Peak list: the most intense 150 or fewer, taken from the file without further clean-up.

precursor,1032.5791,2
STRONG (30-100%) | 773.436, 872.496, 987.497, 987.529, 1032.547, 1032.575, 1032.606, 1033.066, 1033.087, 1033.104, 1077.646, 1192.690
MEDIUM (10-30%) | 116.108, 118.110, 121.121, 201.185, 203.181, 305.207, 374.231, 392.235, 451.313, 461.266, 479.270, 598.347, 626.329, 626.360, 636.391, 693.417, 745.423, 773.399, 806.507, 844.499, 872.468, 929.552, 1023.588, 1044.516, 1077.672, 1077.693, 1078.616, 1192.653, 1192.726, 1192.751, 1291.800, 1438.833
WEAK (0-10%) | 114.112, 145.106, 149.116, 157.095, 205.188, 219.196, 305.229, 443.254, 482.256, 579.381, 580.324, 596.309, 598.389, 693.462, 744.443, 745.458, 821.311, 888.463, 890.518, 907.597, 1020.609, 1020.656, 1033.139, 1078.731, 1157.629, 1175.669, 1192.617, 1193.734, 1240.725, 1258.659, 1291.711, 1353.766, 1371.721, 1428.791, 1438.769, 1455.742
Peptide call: [+304.2054]-SSFFVN[+0.9840]GLTLGGQK[+304.2054] (prob. 99%)
Elemental formula: C80[13C]14H150N22[15N]2O27 | Precursor mass error: -3.7 ppm | Cleavages seen: 13 of 13 | Source protein: Profilin (PFN1, A0ABI7ZTY4) | Residues: 98-111 | Species: Felis catus | Neutral mass: 2063.144 Da
Labelled peaks: 114.112: reporter; 116.108: reporter; 118.110: reporter; 121.121: reporter; 305.207: cleaved tag; 392.235: b1; 451.313: y1; 461.266: b2-H2O; 479.270: b2; 579.381: y2; 598.347: a3; 626.329: b3; 636.391: y3; 693.417: y4; 773.399: b4; 806.507: y5; 872.468: b5; 890.518: y6-NH3; 987.497: b6; 1020.609: y7; 1023.588: parent-H2O^2; 1032.575: parent^2; 1044.516: b7; 1077.646: y8; 1157.629: b8; 1175.669: y9-NH3; 1192.690: y9; 1258.659: b9; 1371.721: b10; 1428.791: b11; 1438.833: y11

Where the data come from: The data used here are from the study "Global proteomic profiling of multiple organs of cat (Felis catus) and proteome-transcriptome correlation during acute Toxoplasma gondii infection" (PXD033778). The sample was obtained from Felis catus. The sample: time: 7 days post-infection. Digest: trypsin. Spectrometer: TripleTOF 5600.